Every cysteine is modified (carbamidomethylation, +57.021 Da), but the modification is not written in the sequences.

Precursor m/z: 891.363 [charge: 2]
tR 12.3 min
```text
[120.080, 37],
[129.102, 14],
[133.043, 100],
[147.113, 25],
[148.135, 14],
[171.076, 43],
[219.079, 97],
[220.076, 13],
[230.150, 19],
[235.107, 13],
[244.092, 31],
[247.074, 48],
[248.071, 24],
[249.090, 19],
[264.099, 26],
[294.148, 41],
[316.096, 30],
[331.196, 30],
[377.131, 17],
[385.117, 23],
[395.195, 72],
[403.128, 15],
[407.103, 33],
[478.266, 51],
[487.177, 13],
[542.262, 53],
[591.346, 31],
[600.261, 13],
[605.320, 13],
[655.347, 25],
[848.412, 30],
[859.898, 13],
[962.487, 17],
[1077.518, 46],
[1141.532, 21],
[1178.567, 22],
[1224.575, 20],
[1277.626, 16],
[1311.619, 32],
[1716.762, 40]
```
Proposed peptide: DMCSFDNEQLFTM[+15.9949]K
Confidence in the match: very strong, 99%
Modifications: oxidation on M13 | Calculated monoisotopic mass: 1780.7106 Da | Backbone bonds with an ion: 7 of 13 | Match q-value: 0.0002 | Precursor neutral mass: 1780.711 Da | Residues the ladder does not order: D1-M2, S4-Q9
Peak identities: y1 147.113, y2 294.148, y3 395.195, y4 542.262, y5 655.347, b2 247.074, b3 407.103, y1-H2O 129.102, y2-CH4SO 230.150, y3-CH4SO 331.196, y4-CH4SO 478.266, y5-CH4SO 591.346, y8-CH4SO 962.487, y9-CH4SO 1077.518, y11-CH4SO 1311.619, a2 219.079, DNEQ internal 487.177, imm. F 120.080, imm. C(cam) 133.043

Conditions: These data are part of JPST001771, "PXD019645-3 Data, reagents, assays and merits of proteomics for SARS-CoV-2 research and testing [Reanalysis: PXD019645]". The sample: material: cells. Enzyme: trypsin. What were the spectra measured on? Orbitrap Fusion Lumos.